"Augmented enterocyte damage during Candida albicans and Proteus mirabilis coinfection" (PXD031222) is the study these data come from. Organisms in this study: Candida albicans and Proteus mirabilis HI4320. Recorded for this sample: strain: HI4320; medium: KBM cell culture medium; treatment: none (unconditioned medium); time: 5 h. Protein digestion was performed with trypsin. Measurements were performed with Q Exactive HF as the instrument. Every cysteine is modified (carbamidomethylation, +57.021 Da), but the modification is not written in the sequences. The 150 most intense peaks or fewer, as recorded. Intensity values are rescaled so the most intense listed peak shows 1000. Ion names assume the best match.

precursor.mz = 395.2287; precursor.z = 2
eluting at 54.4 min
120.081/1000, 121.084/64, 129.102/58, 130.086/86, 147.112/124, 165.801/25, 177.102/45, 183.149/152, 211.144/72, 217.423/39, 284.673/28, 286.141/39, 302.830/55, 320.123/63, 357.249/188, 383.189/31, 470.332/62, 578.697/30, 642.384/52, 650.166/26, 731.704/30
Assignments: 120.081 = imm(F) | 121.084 = imm(F) iso1 | 129.102 = y1-H2O | 130.086 = y1-NH3 | 147.112 = y1 | 177.102 = a2 | 183.149 = LP-CO internal | 211.144 = LP internal | 284.673 = y5-NH3(2+) | 286.141 = GDL internal | 320.123 = b3 | 357.249 = y3 | 383.189 = GDLP internal | 470.332 = y4 | 642.384 = y6
Peptide call: FGDLPIK
Assignment confidence: confident, 99%
Theoretical neutral mass: 788.4432 Da; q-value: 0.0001; Protein: DNA topoisomerase (traE, B1VJ64); Protein positions: 64-70; Organism: Proteus mirabilis